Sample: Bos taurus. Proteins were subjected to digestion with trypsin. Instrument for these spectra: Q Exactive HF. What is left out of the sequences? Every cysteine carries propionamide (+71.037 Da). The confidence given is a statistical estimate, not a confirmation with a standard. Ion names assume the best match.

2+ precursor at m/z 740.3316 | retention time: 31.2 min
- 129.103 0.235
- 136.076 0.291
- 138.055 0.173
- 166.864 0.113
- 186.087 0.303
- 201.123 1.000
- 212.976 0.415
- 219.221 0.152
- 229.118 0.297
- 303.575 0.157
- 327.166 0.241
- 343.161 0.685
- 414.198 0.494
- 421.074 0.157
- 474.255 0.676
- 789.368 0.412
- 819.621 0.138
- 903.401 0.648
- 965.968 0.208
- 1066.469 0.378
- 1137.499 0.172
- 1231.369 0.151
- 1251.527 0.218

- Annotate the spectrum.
  474.26 -> y4, 789.37 -> y7, 903.40 -> y8, 1066.47 -> y9, 1137.50 -> y10, 229.12 -> b2, 343.16 -> b3, 414.20 -> b4, 129.10 -> y1-H2O, 201.12 -> a2, 186.09 -> internal-NA, 136.08 -> immonium Y

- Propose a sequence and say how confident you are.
  DINAYNGEEPTEK (confidence 99%)

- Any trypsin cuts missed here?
  No.

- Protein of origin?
  Peroxiredoxin-6 (PRDX6, O77834), residues 85 to 97.